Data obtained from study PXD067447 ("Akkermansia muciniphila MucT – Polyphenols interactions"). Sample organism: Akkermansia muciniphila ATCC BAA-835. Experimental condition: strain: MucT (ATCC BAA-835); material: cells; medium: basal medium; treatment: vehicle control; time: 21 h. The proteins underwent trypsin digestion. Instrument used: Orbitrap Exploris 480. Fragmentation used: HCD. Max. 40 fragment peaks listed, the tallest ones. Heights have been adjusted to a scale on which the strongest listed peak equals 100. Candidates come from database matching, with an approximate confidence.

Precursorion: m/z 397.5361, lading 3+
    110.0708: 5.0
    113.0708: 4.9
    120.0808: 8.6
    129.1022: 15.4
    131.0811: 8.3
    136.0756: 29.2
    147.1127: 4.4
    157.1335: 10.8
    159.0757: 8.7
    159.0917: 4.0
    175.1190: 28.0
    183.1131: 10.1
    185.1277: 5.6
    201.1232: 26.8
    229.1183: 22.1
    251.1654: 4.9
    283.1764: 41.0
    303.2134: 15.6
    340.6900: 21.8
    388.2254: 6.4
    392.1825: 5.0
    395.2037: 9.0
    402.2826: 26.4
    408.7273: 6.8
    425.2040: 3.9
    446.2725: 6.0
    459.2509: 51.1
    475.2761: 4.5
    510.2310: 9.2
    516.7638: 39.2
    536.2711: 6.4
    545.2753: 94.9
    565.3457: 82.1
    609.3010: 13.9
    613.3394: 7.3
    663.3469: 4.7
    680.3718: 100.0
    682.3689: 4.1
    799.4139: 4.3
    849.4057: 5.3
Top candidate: TGDTWERVAR (99%)
Modified residues: none; Formula: C50H79N17O17; Theoretical neutral mass: 1189.5840 Da; Mass error: +2.1 ppm; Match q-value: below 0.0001; From protein: Peptidoglycan-binding LysM (Amuc_0657, B2UPV9); Position in protein: 158-167; Protein's organism: Akkermansia muciniphila; Observed mass: 1189.586 Da; Order not fixed by the main ion series: W5-E6, R7-A9
Peak labels: 175.1190 y1, 251.1654 y4^2, 408.7273 y6^2, 459.2509 y7^2, 516.7638 y8^2, 545.2753 y9^2, 159.0757 b2, 613.3394 y5-NH3, 799.4139 y6-NH3, 536.2711 y9-H2O^2, 131.0811 a2, 159.0917 immonium W